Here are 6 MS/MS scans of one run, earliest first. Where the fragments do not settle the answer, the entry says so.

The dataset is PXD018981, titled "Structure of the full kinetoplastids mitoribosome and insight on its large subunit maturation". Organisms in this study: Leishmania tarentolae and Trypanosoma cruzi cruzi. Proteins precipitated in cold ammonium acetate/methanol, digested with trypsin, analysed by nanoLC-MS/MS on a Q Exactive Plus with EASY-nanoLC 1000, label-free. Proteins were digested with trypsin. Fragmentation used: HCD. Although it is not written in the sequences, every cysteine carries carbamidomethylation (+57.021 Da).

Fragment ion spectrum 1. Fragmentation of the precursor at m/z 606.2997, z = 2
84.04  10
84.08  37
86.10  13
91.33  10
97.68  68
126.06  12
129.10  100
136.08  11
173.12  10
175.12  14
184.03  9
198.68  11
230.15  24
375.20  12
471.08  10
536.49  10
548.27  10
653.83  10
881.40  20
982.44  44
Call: TKTYLDDAER, probability 0.90
Mods: none
Elemental formula: C51H82N14O20
Intensity explained: 42%
Cleavages seen: 4 of 9
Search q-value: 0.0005
Precursor neutral mass: 1210.585 Da
Residues the ladder does not order: T1-K2, Y4-D7, A8-E9
Interpreted peaks: 84.04 (E-H2O immonium); 84.08 (K-NH3 immonium); 86.10 (L/I immonium); 136.08 (Y immonium); 175.12 (y1); 230.15 (b2); 375.20 (y3); 881.40 (y7); 982.44 (y8)

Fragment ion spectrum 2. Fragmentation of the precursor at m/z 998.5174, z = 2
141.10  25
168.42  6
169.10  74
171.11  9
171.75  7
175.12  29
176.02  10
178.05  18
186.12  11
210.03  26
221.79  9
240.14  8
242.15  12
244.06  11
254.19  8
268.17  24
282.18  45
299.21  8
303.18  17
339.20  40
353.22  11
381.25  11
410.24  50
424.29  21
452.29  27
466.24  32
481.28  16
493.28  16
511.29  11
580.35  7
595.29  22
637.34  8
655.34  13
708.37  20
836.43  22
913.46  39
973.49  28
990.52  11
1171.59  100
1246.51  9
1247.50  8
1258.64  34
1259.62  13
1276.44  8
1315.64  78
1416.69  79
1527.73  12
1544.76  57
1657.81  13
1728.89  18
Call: VAPALQTGSPTHQLEYQR, probability 0.99
Mods: none
Elemental formula: C87H138N26O28
Intensity explained: 81%
Cleavages seen: 15 of 17
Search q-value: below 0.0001
Precursor neutral mass: 1995.020 Da
Residues the ladder does not order: V1-A2, P10-T11
Interpreted peaks: 141.10 (AP-CO internal); 169.10 (AP internal); 171.11 (b2); 175.12 (y1); 240.14 (APA internal); 242.15 (LQ internal); 268.17 (b3); 282.18 (PAL internal); 303.18 (y2); 339.20 (b4); 353.22 (APAL internal); 410.24 (PALQ internal); 424.29 (a5); 452.29 (b5); 466.24 (y3); 511.29 (PALQT internal); 580.35 (b6); 595.29 (y4); 708.37 (y5); 836.43 (y6); 913.46 (y16^2); 973.49 (y7); 1171.59 (y9); 1258.64 (y10); 1315.64 (y11); 1416.69 (y12); 1527.73 (y13-NH3); 1544.76 (y13); 1657.81 (y14); 1728.89 (y15)

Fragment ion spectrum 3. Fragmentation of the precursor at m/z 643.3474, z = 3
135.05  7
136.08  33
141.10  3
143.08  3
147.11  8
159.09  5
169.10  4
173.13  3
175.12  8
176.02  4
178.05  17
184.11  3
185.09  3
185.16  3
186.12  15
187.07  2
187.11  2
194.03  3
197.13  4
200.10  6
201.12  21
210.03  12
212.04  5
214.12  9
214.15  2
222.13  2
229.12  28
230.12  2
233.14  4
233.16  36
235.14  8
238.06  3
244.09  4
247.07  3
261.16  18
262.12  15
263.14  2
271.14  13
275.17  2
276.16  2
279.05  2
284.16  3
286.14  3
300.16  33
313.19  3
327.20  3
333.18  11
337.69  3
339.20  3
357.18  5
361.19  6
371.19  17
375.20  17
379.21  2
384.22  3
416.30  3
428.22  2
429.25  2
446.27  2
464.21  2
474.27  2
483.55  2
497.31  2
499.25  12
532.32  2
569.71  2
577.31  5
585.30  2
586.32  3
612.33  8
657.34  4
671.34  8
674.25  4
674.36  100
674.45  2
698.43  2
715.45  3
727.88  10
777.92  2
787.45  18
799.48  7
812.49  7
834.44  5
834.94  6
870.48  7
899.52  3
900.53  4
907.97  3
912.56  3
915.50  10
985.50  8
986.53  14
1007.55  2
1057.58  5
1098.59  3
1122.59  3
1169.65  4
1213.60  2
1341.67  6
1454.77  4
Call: IFNVLGDAIDQRGPVGEK, probability 0.99
Mods: none
Elemental formula: C85H138N24O27
Intensity explained: 24%
Cleavages seen: 12 of 17
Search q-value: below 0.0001
Precursor neutral mass: 1927.020 Da
Residues the ladder does not order: G6-A8, Q11-R12, G13-V15
Interpreted peaks: 147.11 (y1); 233.16 (a2); 244.09 (GDA internal); 261.16 (b2); 276.16 (y2); 286.14 (LGD internal); 327.20 (NVL internal); 333.18 (y3); 357.18 (IDQ internal); 361.19 (FNV internal); 375.20 (b3); 384.22 (NVLG internal); 446.27 (a4); 474.27 (b4); 586.32 (y6); 671.34 (y13^2); 727.88 (y14^2); 834.44 (y16^2); 834.94 (y16^2 isotope); 870.48 (y8); 907.97 (y17^2); 985.50 (y9); 1098.59 (y10); 1341.67 (y13); 1454.77 (y14)
Likely interfering peptide: DLAAQIPPTFGR, charge 2, m/z 643.35; its peaks: 175.12 (y1); 229.12 (b2); 300.16 (b3); 371.19 (b4); 379.21 (y3); 499.25 (b5); 577.31 (y5); 612.33 (b6); 674.36 (y6); 787.45 (y7); 915.50 (y8); 1057.58 (y10)

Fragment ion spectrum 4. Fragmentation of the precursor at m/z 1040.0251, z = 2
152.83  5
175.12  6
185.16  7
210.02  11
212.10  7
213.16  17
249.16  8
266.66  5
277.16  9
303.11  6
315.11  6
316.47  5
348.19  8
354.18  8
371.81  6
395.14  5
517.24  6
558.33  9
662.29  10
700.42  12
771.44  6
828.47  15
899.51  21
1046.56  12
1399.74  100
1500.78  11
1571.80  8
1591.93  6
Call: LYACATPQQFAGAAAAAQLR, probability 0.99
Mods: only the fixed ones
Elemental formula: C91H143N27O27S
Intensity explained: 76%
Cleavages seen: 12 of 19
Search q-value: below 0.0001
Precursor neutral mass: 2078.036 Da
Residues the ladder does not order: L1-Y2, P7-Q9, A16-L19
Interpreted peaks: 175.12 (y1); 249.16 (a2); 277.16 (b2); 303.11 (ACA internal); 348.19 (b3); 354.18 (PQQ internal); 395.14 (YAC internal); 558.33 (y5); 662.29 (b6-H2O); 700.42 (y7); 771.44 (y8); 828.47 (y9); 899.51 (y10); 1046.56 (y11); 1399.74 (y14); 1500.78 (y15); 1571.80 (y16)

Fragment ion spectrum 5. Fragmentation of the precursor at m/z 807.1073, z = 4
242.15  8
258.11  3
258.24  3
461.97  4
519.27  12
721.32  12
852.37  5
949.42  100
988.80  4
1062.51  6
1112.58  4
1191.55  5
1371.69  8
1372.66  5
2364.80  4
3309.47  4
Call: DRGGSSGNASSASHTMNFAAGAELPMSDWASR, probability 0.60
Precursor neutral mass: 3224.400 Da
Interpreted peaks: 258.11 (GAE internal); 519.27 (y4); 721.32 (y6); 852.37 (y7); 949.42 (y8); 1062.51 (y9); 1191.55 (y10)

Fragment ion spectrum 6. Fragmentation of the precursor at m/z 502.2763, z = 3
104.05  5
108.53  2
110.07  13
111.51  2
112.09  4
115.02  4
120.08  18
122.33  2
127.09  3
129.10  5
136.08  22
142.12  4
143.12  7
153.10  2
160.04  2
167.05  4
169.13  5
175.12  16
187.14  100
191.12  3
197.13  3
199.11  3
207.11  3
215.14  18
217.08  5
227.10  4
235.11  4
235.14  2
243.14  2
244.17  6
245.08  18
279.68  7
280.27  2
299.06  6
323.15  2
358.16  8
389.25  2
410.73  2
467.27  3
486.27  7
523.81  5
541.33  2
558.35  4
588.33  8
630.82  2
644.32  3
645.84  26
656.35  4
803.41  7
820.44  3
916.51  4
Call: TLDEILFDVQRR, probability 0.99
Mods: none
Elemental formula: C66H109N19O21
Intensity explained: 67%
Cleavages seen: 7 of 11
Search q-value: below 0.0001
Precursor neutral mass: 1503.807 Da
Residues the ladder does not order: T1-L2, F7-D8, V9-R11
Interpreted peaks: 112.09 (R-NH3 immonium); 120.08 (F immonium); 175.12 (y1); 187.14 (a2); 197.13 (b2-H2O); 215.14 (b2); 217.08 (DE-CO internal); 245.08 (DE internal); 279.68 (y4^2); 358.16 (LDE internal); 410.73 (y6^2); 467.27 (y7^2); 523.81 (y8^2); 541.33 (y4-NH3); 558.35 (y4); 588.33 (y9^2); 645.84 (y10^2); 656.35 (y5-NH3); 803.41 (y6-NH3); 820.44 (y6); 916.51 (y7-NH3)